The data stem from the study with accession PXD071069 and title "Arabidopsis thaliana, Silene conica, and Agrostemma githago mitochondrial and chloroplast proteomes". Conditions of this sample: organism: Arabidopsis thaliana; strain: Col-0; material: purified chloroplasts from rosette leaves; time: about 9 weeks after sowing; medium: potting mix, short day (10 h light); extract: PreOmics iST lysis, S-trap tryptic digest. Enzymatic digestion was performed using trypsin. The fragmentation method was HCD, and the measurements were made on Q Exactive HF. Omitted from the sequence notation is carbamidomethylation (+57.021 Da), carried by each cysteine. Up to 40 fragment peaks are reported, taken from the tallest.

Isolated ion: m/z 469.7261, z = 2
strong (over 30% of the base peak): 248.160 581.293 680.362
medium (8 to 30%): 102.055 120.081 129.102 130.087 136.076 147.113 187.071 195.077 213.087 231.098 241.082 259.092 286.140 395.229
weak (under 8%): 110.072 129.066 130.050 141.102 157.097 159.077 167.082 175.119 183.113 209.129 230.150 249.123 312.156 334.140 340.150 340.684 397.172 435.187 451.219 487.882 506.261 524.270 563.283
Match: EEVGEFTK (99%)
Modified residues: none
Chemical formula: C41H63N9O16
Calculated monoisotopic mass: 937.4393 Da
Explained intensity: 81%
Backbone bonds with an ion: 6 of 7
Observed mass: 937.438 Da
Fragment annotation: {"a1+": 102.055, "imm(F)": 120.081, "y1-H2O+": 129.102, "y1-NH3+": 130.087, "y1+": 147.113, "int VG": 157.097, "int GE-CO": 159.077, "int GE": 187.071, "y2-H2O+": 230.150, "a2+": 231.098, "b2-H2O+": 241.082, "y2+": 248.160, "int FT": 249.123, "b2+": 259.092, "int EVG": 286.140, "int GEF": 334.140, "b3-H2O+": 340.150, "y6++": 340.684, "y3+": 395.229, "b4-H2O+": 397.172, "int GEFT": 435.187, "y4-H2O+": 506.261, "y4+": 524.270, "y5-H2O+": 563.283, "y5+": 581.293, "y6+": 680.362}